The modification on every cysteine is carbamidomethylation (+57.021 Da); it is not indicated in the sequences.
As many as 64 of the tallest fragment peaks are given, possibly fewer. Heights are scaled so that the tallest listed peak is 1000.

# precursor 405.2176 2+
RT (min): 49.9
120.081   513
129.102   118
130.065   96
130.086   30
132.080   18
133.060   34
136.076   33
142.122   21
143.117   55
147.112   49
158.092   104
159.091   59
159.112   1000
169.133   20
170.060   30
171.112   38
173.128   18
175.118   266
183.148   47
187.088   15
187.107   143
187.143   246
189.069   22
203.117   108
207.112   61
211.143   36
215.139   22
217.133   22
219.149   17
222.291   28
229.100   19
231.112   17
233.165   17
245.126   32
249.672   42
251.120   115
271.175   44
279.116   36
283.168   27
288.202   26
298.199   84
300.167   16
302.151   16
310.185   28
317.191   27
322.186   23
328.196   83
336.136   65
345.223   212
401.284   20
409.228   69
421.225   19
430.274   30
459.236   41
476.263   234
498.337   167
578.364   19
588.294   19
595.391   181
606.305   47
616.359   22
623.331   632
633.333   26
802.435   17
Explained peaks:
| m/z | ion |
|---|---|
| 175.118 | y1 |
| 288.202 | y2 |
| 345.223 | y3 |
| 476.263 | y4 |
| 623.331 | y5 |
| 187.107 | b2 |
| 158.092 | y1-NH3 |
| 271.175 | y2-NH3 |
| 328.196 | y3-NH3 |
| 459.236 | y4-NH3 |
| 606.305 | y5-NH3 |
| 159.112 | a2 |
| 143.117 | internal GL-CO |
| 171.112 | internal GL |
| 189.069 | internal MG |
| 251.120 | internal FM-CO |
| 279.116 | internal FM |
| 302.151 | internal MGL |
| 336.136 | internal FMG |
| 120.081 | immonium F |
Assignment: SVFMGLR (98%)
Molecular formula: C36H60N10O9S
Calculated mass: 808.4265 Da
Precursor error: -7.3 ppm
Bond coverage: 5 of 6
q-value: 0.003
Observed mass: 808.421 Da

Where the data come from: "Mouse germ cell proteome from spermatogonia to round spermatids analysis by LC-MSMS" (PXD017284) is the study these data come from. Sample organism: Mus musculus. Experimental condition: material: male germ cells; fraction: fraction 5. Protein digestion was performed with trypsin. Note that the data were acquired on Q Exactive HF with HCD fragmentation.